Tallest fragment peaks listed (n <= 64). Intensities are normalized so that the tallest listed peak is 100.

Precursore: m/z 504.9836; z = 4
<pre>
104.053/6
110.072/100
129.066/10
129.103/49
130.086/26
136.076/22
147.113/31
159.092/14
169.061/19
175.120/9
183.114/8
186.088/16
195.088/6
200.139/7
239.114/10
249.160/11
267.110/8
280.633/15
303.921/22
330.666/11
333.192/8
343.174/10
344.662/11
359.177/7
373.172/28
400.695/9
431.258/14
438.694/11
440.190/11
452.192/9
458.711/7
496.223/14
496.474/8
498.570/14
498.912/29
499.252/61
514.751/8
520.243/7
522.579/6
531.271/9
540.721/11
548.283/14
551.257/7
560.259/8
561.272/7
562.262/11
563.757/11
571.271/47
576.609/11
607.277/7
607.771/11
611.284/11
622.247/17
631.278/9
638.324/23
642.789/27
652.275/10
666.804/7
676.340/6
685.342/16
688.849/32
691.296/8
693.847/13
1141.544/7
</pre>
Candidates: {"GQHEVHGMP[Oxidation]SANAHNTWK": "low, 60%", "GQHEVHGM[Oxidation]PSANAHNTWK": "low, 40%"}
Localization is not certain.
From protein: Stromal cell-derived factor 2-like protein 1 (Sdf2l1, Q9ESP1)
Precursor neutral mass: 2015.905 Da
Ions assigned (best match): y1 (147.113); y2 (333.192); y4 (548.283); y5 (685.342); y5++ (343.174); y9++ (514.751); y10 (1141.544); y10++ (571.271); y14+++ (522.579); y16+++ (611.284); y16++++ (458.711); b2 (186.088); b4 (452.192); b5 (551.257); b6++ (344.662); b7++ (373.172); b8++ (438.694); b12++ (631.278); y1-H2O (129.103); y1-NH3 (130.086); y10-H2O++ (562.262); b2-NH3 (169.061); internal HG (195.088); internal HE-CO (239.114); internal HE (267.110); imm(M) (104.053); imm(H) (110.072); imm(W) (159.092)

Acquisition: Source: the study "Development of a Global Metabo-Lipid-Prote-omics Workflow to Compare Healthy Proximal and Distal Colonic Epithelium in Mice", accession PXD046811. Species of origin: Mus musculus. Sample details: genotype: wild type; health: healthy. Cleavage enzyme: trypsin. Instrument used: Q Exactive HF-X. Fragmentation used: HCD.